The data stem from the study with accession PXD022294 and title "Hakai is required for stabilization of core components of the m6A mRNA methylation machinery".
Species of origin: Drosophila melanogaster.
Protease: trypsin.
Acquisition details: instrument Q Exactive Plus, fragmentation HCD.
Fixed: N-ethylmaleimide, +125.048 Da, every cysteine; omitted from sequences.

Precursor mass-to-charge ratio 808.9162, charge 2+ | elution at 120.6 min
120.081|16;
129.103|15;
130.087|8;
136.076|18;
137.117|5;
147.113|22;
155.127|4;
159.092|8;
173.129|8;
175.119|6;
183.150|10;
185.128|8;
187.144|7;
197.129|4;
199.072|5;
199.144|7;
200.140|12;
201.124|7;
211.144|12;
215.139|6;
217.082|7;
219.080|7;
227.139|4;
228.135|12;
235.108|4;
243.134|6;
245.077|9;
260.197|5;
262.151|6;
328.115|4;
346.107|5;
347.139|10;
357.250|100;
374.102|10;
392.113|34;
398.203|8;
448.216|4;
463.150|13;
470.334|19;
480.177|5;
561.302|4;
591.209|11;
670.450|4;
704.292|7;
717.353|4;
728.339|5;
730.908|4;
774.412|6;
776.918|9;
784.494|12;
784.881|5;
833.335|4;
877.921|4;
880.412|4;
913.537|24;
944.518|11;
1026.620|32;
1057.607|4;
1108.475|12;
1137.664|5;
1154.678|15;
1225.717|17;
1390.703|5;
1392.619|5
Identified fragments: y1+ +K = 147.113; y2+ +L = 260.197; y3+ +P = 357.250; y4+ +L = 470.334; y6+ +SL = 670.450; y7+ +N = 784.494; y8+ +E = 913.537; y9+ +L = 1026.620; y10+ +Q = 1154.678; y11+ +A = 1225.717; b2+ +DE = 245.077; b3+ +M(ox) = 392.113; b4+ +A = 463.150; b5+ +Q = 591.209; b6+ +L = 704.292; b7+ +E = 833.335; y1-H2O+ = 129.103; y1-NH3+ = 130.087; b3-CH4SO+ = 328.115; b3-H2O+ = 374.102; a2+ = 217.082; precursor-CH4SO++ = 776.918; int(SL-CO) = 173.129; int(LP-CO) = 183.150; int(SL) = 201.124; int(LP) = 211.144; int(LE-CO) = 215.139; int(M(ox)A) = 219.080; int(LE) = 243.134; int(M(ox)AQ) = 347.139
What it could be: {"DEM(ox)AQLENSLLPLK": 0.99}
Mods: oxidation on M3
Elemental formula: C69H117N17O25S
Mass error: +3.2 ppm
Matched intensity: 66%
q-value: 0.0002
From protein: Complex I assembly factor Egm, mitochondrial (Egm, Q5U117)
Taxon: Drosophila melanogaster
Measured neutral mass: 1615.818 Da